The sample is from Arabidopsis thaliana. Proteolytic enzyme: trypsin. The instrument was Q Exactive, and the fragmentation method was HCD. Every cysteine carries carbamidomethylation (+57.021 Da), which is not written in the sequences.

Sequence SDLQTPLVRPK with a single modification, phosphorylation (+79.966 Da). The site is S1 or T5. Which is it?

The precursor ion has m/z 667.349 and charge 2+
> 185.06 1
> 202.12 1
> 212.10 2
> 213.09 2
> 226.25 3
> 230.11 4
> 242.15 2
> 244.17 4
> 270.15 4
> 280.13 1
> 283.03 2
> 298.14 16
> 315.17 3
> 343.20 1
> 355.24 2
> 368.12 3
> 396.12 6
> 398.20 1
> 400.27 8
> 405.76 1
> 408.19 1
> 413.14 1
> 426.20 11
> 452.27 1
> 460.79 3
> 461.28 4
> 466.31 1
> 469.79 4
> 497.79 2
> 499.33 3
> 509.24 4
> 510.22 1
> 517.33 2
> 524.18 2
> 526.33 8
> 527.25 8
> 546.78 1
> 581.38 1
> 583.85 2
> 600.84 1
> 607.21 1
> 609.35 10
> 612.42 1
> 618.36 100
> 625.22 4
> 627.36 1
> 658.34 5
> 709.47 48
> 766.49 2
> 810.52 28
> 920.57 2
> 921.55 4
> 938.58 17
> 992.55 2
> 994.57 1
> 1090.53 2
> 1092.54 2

Supporting ion data: y9^2 at 526.33, y7 at 810.52 and y8 at 938.58. Fit: S1, not T5. With the modification at S1, the peptide reads S(ph)DLQTPLVRPK.

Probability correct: 99%
Peak identities: 244.17 (y2), 400.27 (y3), 499.33 (y4), 612.42 (y5), 709.47 (y6), 355.24 (y6^2), 810.52 (y7), 405.76 (y7^2), 938.58 (y8), 469.79 (y8^2), 526.33 (y9^2), 583.85 (y10^2), 283.03 (b2), 396.12 (b3), 524.18 (b4), 625.22 (b5), 1090.53 (b9), 920.57 (y8-H2O), 921.55 (y8-NH3), 460.79 (y8-H2O^2), 461.28 (y8-NH3^2), 517.33 (y9-H2O^2), 185.06 (b2-H3PO4), 298.14 (b3-H3PO4), 426.20 (b4-H3PO4), 527.25 (b5-H3PO4), 607.21 (b5-H2O), 992.55 (b9-H3PO4), 368.12 (a3), 618.36 (prec-H3PO4^2), 658.34 (prec-H2O^2), 202.12 (internal QT-CO), 212.10 (internal QT-H2O), 230.11 (internal QT), 242.15 (internal LQ), 343.20 (internal LQT), 466.31 (internal PLVR)